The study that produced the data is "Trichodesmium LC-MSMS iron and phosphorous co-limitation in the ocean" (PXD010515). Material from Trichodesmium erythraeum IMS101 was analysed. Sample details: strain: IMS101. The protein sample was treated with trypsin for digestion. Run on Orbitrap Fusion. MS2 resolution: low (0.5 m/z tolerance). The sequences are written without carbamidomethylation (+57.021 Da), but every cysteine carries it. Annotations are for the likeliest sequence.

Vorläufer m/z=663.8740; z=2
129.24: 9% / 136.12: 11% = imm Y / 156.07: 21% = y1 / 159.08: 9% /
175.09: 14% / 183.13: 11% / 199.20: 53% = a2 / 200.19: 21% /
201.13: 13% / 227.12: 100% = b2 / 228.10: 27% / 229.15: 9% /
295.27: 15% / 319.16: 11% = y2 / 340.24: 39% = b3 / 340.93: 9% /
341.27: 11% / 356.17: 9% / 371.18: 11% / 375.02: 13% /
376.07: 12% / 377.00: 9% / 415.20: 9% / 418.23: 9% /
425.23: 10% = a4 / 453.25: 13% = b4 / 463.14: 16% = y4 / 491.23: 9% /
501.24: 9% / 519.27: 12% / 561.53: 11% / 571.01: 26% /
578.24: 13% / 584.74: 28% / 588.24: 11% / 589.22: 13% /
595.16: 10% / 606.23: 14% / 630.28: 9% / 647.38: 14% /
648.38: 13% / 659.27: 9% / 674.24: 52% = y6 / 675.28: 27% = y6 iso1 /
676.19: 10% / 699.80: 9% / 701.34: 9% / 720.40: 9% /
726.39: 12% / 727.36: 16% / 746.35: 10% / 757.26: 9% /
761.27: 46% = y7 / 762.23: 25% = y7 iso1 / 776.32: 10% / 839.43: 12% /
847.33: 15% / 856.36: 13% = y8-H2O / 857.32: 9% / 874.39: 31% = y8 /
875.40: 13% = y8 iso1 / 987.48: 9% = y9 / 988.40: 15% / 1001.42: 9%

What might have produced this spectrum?
LLILLSPNSGYH (almost certain)

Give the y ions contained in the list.
y1, y2, y4, y6, y7, y8 and y9.

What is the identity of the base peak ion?
The ion b2 gives the peak at m/z 227.12; it corresponds to the first 2 residues (LL), charge 1+.